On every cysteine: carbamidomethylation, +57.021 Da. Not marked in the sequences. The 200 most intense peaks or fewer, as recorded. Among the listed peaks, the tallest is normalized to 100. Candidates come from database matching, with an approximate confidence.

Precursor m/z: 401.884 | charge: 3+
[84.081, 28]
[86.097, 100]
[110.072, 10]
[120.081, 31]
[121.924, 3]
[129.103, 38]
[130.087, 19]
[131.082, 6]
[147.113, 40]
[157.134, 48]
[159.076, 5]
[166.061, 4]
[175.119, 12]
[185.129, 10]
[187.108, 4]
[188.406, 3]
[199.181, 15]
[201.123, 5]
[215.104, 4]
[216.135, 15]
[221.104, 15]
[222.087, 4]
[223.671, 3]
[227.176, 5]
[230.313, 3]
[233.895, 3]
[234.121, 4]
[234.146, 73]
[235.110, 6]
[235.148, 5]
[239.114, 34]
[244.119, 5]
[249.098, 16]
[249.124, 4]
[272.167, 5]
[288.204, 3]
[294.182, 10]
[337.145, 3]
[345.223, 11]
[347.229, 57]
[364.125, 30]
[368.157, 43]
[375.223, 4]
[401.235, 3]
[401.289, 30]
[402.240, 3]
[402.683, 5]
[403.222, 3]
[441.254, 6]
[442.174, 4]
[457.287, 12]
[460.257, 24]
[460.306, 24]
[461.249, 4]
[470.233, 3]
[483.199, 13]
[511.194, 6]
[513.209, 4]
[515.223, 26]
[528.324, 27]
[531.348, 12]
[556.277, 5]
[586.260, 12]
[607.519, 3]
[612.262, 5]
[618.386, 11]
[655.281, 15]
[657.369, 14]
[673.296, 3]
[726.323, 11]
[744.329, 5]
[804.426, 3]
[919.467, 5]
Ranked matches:
* THEFASAIISK (confidence 0.99)
PTMs: none; Theoretical neutral mass: 1202.6295 Da; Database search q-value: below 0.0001
Peak labels: 84.08 immonium K-17, 86.10 immonium L/I, 110.07 immonium H, 120.08 immonium F, 129.10 y1-18, 130.09 y1-17, 131.08 internal-AS-28, 147.11 y1, 157.13 internal-AI-28, 159.08 internal-AS, 185.13 internal-AI, 199.18 internal-II-28, 201.12 internal-IS, 216.14 y2-18, 221.10 b2-18, 227.18 internal-II, 234.15 y2, 235.15 y2 13C, 239.11 b2, 337.15 b6^2+, 347.23 y3, 368.16 b3, 460.31 y4, 515.22 b4, 531.35 y5, 586.26 b5, 618.39 y6, 655.28 b6-18, 673.30 b6, 726.32 b7-18, 744.33 b7

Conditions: The sample was sourced from Verticillium dahliae JR2. Recorded for this sample: strain: JR2; material: mycelium; medium: potato dextrose medium; time: 72 h growth; extract: GFP-Trap affinity pull-down. The protease here was trypsin. Instrument: Q Exactive HF. Fragment m/z values are singly charged equivalents where a charge could be assigned, and as recorded otherwise.